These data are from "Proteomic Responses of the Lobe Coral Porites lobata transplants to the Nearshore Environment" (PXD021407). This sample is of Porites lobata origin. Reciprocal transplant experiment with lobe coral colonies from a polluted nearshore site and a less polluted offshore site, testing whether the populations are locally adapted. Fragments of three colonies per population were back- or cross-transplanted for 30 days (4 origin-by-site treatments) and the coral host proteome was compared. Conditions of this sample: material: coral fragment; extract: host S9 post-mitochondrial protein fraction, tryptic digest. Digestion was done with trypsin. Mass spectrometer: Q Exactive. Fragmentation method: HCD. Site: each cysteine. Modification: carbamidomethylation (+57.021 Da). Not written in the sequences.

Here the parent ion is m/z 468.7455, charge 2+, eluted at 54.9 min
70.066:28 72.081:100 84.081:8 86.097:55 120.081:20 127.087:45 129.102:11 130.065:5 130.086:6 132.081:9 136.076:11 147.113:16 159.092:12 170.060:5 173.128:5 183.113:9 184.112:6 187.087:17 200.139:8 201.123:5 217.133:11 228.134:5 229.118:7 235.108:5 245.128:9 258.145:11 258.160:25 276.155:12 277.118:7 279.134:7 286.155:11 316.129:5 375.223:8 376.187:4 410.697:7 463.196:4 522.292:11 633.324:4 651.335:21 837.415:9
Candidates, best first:
1. VWEFVEK (0.99)
Modified residues: none | Elemental formula: C46H65N9O12 | Precursor mass error: +1.3 ppm | From protein: Dehydrogenase/reductase SDR family member 12 (PLOB_00002797, A0ABN8N573) | Protein positions: 106-112 | Observed mass: 935.476 Da | Residues whose order the peaks leave open: none
Annotated peaks:
* 147.113 = y1
* 276.155 = y2
* 375.223 = y3
* 522.292 = y4
* 651.335 = y5
* 837.415 = y6
* 286.155 = b2
* 129.102 = y1-H2O
* 130.086 = y1-NH3
* 258.145 = y2-H2O
* 633.324 = y5-H2O
* 410.697 = y6-NH3^2
* 258.160 = a2
* 201.123 = VE-CO internal
* 229.118 = VE internal
* 277.118 = EF internal
* 316.129 = WE internal
* 376.187 = EFV internal
* 463.196 = WEF internal
* 72.081 = immonium V
* 84.081 = immonium K-NH3
* 120.081 = immonium F
* 159.092 = immonium W